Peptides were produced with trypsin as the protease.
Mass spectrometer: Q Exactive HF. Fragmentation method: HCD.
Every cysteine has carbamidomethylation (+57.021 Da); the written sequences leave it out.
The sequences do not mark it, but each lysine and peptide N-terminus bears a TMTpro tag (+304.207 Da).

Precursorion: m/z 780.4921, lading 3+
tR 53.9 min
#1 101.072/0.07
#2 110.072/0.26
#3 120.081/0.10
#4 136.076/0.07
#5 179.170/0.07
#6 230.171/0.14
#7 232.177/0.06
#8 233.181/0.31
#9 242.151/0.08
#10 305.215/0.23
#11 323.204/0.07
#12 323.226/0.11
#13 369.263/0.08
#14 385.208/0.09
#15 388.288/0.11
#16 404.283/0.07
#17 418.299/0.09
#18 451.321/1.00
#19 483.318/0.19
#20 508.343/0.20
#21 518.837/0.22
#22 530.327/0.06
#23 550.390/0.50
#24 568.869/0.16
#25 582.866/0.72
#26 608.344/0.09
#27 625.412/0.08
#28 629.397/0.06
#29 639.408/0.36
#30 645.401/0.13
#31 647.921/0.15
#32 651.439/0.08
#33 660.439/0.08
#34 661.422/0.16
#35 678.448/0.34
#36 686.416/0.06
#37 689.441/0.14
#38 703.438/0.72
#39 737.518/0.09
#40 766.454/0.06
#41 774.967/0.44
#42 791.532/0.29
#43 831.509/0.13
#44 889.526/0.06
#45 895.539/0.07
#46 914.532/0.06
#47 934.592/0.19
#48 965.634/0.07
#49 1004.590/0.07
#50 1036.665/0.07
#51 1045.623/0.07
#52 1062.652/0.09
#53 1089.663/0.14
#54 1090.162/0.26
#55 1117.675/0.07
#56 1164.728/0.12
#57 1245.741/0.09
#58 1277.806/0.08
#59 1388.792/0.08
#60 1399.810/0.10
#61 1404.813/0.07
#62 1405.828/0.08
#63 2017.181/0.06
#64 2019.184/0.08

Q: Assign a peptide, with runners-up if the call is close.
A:
#1 KVEAQLQE(me)LQVK (fairly confident, 90%)

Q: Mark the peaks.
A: 101.07 = imm Q, 242.15 = internal-QL, 305.22 = tag ion, 369.26 = b1++, 385.21 = internal-LQE(me), 451.32 = y1+, 483.32 = b3++, 518.84 = b4++, 550.39 = y2+, 582.87 = b5++, 639.41 = b6++, 660.44 = y3-H2O+, 661.42 = y3-NH3+, 678.45 = y3+, 703.44 = b7++, 737.52 = b1+, 766.45 = b8-NH3++, 774.97 = b8++, 791.53 = y4+, 831.51 = b9++, 895.54 = b10++, 934.59 = y5+, 965.63 = b3+, 1036.67 = b4+, 1045.62 = y6-NH3+, 1062.65 = y6+, 1164.73 = b5+, 1277.81 = b6+

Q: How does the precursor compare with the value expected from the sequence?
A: m/z (calc) = 780.4875; error = +5.9 ppm.